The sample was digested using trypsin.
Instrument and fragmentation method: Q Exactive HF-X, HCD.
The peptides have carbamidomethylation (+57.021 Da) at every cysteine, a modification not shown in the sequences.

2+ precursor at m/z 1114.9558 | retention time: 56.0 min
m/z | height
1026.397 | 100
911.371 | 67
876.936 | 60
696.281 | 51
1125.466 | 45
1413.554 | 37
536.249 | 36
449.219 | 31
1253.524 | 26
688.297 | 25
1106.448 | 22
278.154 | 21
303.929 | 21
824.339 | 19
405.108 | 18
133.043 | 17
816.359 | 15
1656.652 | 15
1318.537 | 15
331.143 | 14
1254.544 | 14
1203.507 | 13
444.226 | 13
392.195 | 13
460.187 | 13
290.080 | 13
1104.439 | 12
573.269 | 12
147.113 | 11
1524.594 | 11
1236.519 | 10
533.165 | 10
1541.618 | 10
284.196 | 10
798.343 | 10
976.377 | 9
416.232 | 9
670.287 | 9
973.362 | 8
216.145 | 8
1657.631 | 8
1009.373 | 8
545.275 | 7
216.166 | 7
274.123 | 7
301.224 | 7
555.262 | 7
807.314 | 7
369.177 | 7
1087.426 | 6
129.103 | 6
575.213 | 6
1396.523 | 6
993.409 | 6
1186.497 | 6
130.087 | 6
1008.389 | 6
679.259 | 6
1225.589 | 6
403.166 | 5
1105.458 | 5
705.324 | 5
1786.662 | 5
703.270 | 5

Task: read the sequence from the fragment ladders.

Precursor record: m/z 1114.9558 | charge 2+ | neutral mass 2227.897 Da.

We read the y series from the C-terminus, starting from water plus a proton (19.018):
y1 147.113: +128.095 = K
y2 278.154: +131.041 = M
y3 392.195: +114.041 = N
y4 449.219: +57.024 = G
y5 536.249: +87.030 = S
y6 696.281: +160.032 = C(+57.02)
y7 824.339: +128.058 = Q
y8 911.371: +87.032 = S
y9 1026.397: +115.026 = D
y10 1125.466: +99.069 = V
y11 1253.524: +128.058 = Q
y12 1413.554: +160.030 = C(+57.02)
y13 1541.618: +128.064 = Q
y14 1656.652: +115.034 = D
Taking the last y ion from MH+ leaves 572.25 = residues not identified by this step

The b-ion series, read from the N-terminus, with a start of 1.007 (one proton):
b ion 284.196: +283.189 = residues not identified by this step
b ion 444.226: +160.030 = C(+57.02)
b ion 573.269: +129.043 = E
b ion 688.297: +115.028 = D
b ion 816.359: +128.062 = Q
b ion 976.377: +160.018 = C(+57.02)
b ion 1104.439: +128.062 = Q
b ion 1203.507: +99.068 = V
b ion 1318.537: +115.030 = D

The steps fix (283.189 Da)CEDQCQVDSQCSGNMK, where a mass stands for residues that they leave open.

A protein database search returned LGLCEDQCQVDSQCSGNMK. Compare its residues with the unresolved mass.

283.189 Da is LGL, whose residues add up to 283.190.
The whole peptide comes to 2227.897 Da, against 2227.897 measured.

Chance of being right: 99%
Peak labels: 1026.397 is y9 | 911.371 is y8 | 696.281 is y6 | 1125.466 is y10 | 1413.554 is y12 | 536.249 is y5 | 449.219 is y4 | 1253.524 is y11 | 688.297 is b6 | 1106.448 is prec-NH3++ | 278.154 is y2 | 824.339 is y7 | 405.108 is internal CED | 133.043 is imm(C(cam)) | 816.359 is b7 | 1656.652 is y14 | 1318.537 is b11 | 331.143 is internal GLC | 1203.507 is b10 | 444.226 is b4 | 392.195 is y3 | 460.187 is internal GLCE | 290.080 is internal CE | 1104.439 is b9 | 573.269 is b5 | 147.113 is y1 | 1524.594 is y13-NH3 | 533.165 is internal CEDQ | 1541.618 is y13 | 284.196 is b3 | 798.343 is b7-H2O | 976.377 is b8 | 416.232 is a4 | 670.287 is b6-H2O | 973.362 is y16++ | 1009.373 is y9-NH3 | 545.275 is a5 | 274.123 is internal LC | 555.262 is b5-H2O | 807.314 is y7-NH3 | 1087.426 is b9-NH3 | 129.103 is y1-H2O | 1396.523 is y12-NH3 | 1186.497 is b10-NH3 | 130.087 is y1-NH3 | 1008.389 is y9-H2O | 679.259 is y6-NH3 | 403.166 is internal LCE